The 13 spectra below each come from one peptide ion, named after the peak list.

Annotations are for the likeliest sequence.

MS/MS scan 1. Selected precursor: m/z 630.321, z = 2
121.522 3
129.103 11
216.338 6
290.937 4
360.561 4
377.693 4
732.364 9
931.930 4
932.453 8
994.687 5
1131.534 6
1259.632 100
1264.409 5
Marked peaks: y7 at 732.36; y9 at 932.45; y11 at 1131.53; p at 1259.63
Ranking:
1) KAQEAAQEAASR (prob. 90%)
Modified residues: none; Chemical formula: C50H86N18O20; Cleavages seen: 3 of 11; Measured neutral mass: 1258.627 Da

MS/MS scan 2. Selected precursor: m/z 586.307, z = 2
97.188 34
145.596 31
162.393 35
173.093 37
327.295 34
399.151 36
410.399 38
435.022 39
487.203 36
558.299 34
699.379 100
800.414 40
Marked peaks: b2 at 173.09; y6 at 699.38; y7 at 800.41
Ranking:
1) ATAQTPVAEQR (prob. 90%)
Modified residues: none; Chemical formula: C48H82N16O18; Cleavages seen: 3 of 10; Measured neutral mass: 1170.599 Da

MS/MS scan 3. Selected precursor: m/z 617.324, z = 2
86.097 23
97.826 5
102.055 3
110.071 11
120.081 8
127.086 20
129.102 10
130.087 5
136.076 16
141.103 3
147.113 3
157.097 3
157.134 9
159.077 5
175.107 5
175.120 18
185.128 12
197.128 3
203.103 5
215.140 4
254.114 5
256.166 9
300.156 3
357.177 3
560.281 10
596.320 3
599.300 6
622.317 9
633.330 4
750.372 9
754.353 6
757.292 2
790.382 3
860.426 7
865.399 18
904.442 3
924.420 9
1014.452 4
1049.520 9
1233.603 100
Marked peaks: L/I immonium at 86.10; a2 at 157.13; y1 at 175.12; b2 at 185.13; b3 at 256.17; internal ALD at 300.16; internal LDQ at 357.18; y6 at 622.32; y7 at 750.37; y8 at 865.40; y10 at 1049.52
Ranking:
1) IAALDQGTTSTR (prob. 99%)
Modified residues: none; Chemical formula: C50H88N16O20; Cleavages seen: 6 of 11; Measured neutral mass: 1232.633 Da

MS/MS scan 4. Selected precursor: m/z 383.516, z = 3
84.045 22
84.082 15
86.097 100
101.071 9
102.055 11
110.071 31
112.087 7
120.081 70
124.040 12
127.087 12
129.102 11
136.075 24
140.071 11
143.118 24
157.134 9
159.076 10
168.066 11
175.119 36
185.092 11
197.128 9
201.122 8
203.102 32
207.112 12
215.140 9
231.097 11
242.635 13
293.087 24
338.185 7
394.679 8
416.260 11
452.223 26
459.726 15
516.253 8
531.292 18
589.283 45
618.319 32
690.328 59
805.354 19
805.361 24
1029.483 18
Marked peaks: E-H2O immonium at 84.05; L/I immonium at 86.10; E immonium at 102.06; H immonium at 110.07; R-NH3 immonium at 112.09; Y immonium at 136.08; y1 at 175.12; a2 at 203.10; b2 at 231.10; y2 at 338.19; y3 at 452.22; y7++ at 459.73; y4 at 589.28; y5 at 690.33; y6 at 805.36; y8-H2O at 1029.48
Ranking:
1) TELDTHNYR (prob. 99%)
Modified residues: none; Chemical formula: C48H73N15O18; Cleavages seen: 7 of 8; Protein: DNA ligase (ligA, Q9I3I4); Measured neutral mass: 1147.526 Da

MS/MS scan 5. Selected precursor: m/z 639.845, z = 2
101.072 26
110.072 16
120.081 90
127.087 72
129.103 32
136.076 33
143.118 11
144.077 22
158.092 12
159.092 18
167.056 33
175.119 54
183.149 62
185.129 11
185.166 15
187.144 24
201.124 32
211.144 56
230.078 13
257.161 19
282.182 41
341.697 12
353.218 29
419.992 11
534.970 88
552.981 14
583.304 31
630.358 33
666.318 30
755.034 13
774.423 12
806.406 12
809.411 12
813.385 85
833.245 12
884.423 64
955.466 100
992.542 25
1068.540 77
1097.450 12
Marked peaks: F immonium at 120.08; y1-NH3 at 158.09; y1 at 175.12; a2 at 183.15; internal LA at 185.13; b2 at 211.14; internal PLA at 282.18; internal PLAA at 353.22; y11++ at 583.30; y6 at 666.32; y7 at 813.39; y8 at 884.42; y9 at 955.47; y10 at 1068.54
Ranking:
1) LPLAAFGEFSAR (prob. 99%)
Modified residues: none; Chemical formula: C60H91N15O16; Cleavages seen: 7 of 11; Protein: RecBCD enzyme subunit RecC (recC, A0A643IT06); Measured neutral mass: 1277.675 Da

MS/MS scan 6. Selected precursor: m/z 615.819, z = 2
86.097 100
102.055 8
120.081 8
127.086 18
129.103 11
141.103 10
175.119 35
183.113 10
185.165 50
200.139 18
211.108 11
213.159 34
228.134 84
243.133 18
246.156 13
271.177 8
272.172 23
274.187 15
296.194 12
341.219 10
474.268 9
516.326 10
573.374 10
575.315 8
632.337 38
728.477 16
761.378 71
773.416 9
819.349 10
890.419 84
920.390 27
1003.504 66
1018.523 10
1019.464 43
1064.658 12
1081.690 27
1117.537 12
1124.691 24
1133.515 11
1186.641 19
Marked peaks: L/I immonium at 86.10; E immonium at 102.06; y1 at 175.12; a2 at 200.14; b2-NH3 at 211.11; b2 at 228.13; internal LE at 243.13; y2 at 274.19; b3 at 341.22; y4 at 474.27; y5 at 575.32; y6 at 632.34; y7 at 761.38; y8 at 890.42; y9 at 1003.50
Ranking:
1) INLEEGTAEVR (prob. 99%)
Modified residues: none; Chemical formula: C51H87N15O20; Cleavages seen: 8 of 10; Measured neutral mass: 1229.623 Da

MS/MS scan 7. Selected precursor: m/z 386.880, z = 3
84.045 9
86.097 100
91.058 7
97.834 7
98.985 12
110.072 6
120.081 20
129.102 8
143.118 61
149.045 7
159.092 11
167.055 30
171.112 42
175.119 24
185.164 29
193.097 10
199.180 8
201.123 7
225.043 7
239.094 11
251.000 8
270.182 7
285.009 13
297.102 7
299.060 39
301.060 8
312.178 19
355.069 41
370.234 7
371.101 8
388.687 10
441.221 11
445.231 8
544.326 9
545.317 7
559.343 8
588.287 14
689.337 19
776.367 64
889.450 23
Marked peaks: E-H2O immonium at 84.05; L/I immonium at 86.10; H immonium at 110.07; F immonium at 120.08; a2 at 143.12; b2 at 171.11; y1 at 175.12; internal LS at 201.12; b3 at 270.18; y2 at 312.18; y6++ at 388.69; y3 at 441.22; y7++ at 445.23; y4 at 588.29; y5 at 689.34; y6 at 776.37; y7 at 889.45
Ranking:
1) VAVLSTFEHR (prob. 99%)
Modified residues: none; Chemical formula: C52H83N15O15; Cleavages seen: 8 of 9; Protein: Periplasmic nitrate reductase (napA, Q9I4G3); Measured neutral mass: 1157.618 Da

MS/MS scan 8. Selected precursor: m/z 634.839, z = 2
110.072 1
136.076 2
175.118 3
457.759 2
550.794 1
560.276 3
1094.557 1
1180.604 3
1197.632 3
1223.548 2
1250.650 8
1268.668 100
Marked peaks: y1 at 175.12; y7++ at 457.76; y9++ at 550.79; b10 at 1094.56; y10-NH3 at 1180.60; y10 at 1197.63; p at 1268.67
Ranking:
1) APGEVNEQLRR (prob. 90%)
Modified residues: none; Chemical formula: C52H89N19O18; Cleavages seen: 4 of 10; Measured neutral mass: 1267.663 Da

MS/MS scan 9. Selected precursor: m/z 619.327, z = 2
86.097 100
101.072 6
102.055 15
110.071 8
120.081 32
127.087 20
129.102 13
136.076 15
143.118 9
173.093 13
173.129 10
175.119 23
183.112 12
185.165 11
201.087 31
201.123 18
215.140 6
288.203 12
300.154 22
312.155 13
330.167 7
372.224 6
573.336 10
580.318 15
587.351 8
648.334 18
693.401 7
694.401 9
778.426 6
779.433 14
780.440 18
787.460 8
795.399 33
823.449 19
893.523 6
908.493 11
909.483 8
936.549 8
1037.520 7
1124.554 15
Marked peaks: L/I immonium at 86.10; E immonium at 102.06; F immonium at 120.08; y1-H2O at 129.10; internal EA-CO at 173.09; a2 at 173.13; b2-H2O at 183.11; internal EA at 201.09; b2 at 201.12; b3-H2O at 312.16; b3 at 330.17; y4 at 372.22; y6 at 648.33; y7 at 795.40; y8 at 908.49; y9 at 1037.52; y10 at 1124.55
Ranking:
1) LSELFFEAGPK (prob. 99%)
Modified residues: none; Chemical formula: C59H88N12O17; Cleavages seen: 6 of 10; Measured neutral mass: 1236.639 Da

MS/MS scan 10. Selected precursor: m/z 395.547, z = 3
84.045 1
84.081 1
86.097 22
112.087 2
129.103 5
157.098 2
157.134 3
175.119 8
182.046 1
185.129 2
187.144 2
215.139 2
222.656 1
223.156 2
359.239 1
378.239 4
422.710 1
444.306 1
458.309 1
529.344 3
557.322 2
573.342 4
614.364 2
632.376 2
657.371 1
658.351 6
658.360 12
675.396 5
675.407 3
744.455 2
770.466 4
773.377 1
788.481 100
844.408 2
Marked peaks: E-H2O immonium at 84.05; K-NH3 immonium at 84.08; L/I immonium at 86.10; R-NH3 immonium at 112.09; a2 at 157.13; y1 at 175.12; b2 at 185.13; y7++ at 422.71; y5 at 658.35; y6 at 773.38; y7 at 844.41
Ranking:
1) LAGVADPEEKR (prob. 99%)
Modified residues: none; Chemical formula: C50H85N15O18; Cleavages seen: 5 of 10; Protein: GMP synthase [glutamine-hydrolyzing] (guaA, Q9HXM6); Measured neutral mass: 1183.619 Da

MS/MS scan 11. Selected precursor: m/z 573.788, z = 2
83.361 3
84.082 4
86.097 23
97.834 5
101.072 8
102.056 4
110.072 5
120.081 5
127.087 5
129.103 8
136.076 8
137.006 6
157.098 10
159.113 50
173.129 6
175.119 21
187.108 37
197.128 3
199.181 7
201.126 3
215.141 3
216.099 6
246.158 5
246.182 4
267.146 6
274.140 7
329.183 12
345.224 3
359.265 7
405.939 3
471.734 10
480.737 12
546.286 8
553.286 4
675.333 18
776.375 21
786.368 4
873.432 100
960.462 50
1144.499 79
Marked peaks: L/I immonium at 86.10; E immonium at 102.06; a2 at 159.11; y1 at 175.12; b2 at 187.11; b3 at 274.14; y8-H2O++ at 471.73; y8++ at 480.74; y4 at 546.29; y5 at 675.33; y6 at 776.38; y7 at 873.43; y8 at 960.46
Ranking:
1) SVSPTEELER (prob. 99%)
Modified residues: none; Chemical formula: C47H79N13O20; Cleavages seen: 6 of 9; Measured neutral mass: 1145.561 Da

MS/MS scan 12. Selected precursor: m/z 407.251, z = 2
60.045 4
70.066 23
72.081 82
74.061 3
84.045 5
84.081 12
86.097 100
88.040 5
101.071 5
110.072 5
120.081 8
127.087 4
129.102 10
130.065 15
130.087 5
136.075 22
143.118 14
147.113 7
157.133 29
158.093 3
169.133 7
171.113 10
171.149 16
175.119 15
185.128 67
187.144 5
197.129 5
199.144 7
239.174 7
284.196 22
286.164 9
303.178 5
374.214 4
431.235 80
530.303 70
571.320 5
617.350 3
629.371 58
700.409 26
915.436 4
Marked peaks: V immonium at 72.08; L/I immonium at 86.10; internal AV-CO at 143.12; a2 at 157.13; y1-NH3 at 158.09; internal AV at 171.11; internal VV-CO at 171.15; y1 at 175.12; b2 at 185.13; internal VV at 199.14; b3 at 284.20; y3 at 303.18; y4 at 374.21; y5 at 431.24; y6 at 530.30; y7 at 629.37; y8 at 700.41
Ranking:
1) IAVVGAAGR (prob. 99%)
Modified residues: none; Chemical formula: C35H64N12O10; Cleavages seen: 7 of 8; Protein: 4-hydroxy-tetrahydrodipicolinate reductase (dapB, P38103); Measured neutral mass: 812.487 Da

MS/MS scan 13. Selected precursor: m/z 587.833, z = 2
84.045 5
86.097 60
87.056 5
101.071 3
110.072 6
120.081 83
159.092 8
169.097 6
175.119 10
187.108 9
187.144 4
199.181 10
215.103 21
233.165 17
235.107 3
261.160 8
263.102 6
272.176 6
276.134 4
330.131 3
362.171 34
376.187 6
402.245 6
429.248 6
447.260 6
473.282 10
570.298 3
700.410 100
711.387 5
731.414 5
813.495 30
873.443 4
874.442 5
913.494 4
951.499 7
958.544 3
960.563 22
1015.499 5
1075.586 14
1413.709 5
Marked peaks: Q-NH3 immonium at 84.05; L/I immonium at 86.10; N immonium at 87.06; Q immonium at 101.07; F immonium at 120.08; y1 at 175.12; a2 at 187.11; b2 at 215.10; internal FI-CO at 233.17; internal DF-CO at 235.11; internal FI at 261.16; internal DF at 263.10; b3 at 362.17; internal DFI at 376.19; y3 at 402.25; y4 at 473.28; y5-NH3 at 570.30; y6 at 700.41; y7 at 813.50; y8 at 960.56; y9 at 1075.59
Ranking:
1) VDFILNAQVR (prob. 99%)
Modified residues: none; Chemical formula: C53H87N15O15; Cleavages seen: 7 of 9; Protein: Large ribosomal subunit protein bL25 (rplY, Q9HVC4); Measured neutral mass: 1173.651 Da

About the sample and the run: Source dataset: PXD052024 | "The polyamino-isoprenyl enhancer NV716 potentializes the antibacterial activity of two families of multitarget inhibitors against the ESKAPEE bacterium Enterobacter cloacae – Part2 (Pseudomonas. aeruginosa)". The analysed material came from Pseudomonas aeruginosa BWHPSA046. Lysate (1 mg/mL) incubated with CyC32yne 200 µM or DMSO overnight; click reaction with desthiobiotin-PEG3-azide; acetone precipitation; streptavidin enrichment; in-gel trypsin digestion; nanoLC-MS/MS on Q Exactive Plus (HCD). The peptides result from digestion with trypsin. The mass spectrometer was Q Exactive Plus. Peaks come from MaxQuant's processed lists, in which most multiply charged fragments are given as 1+.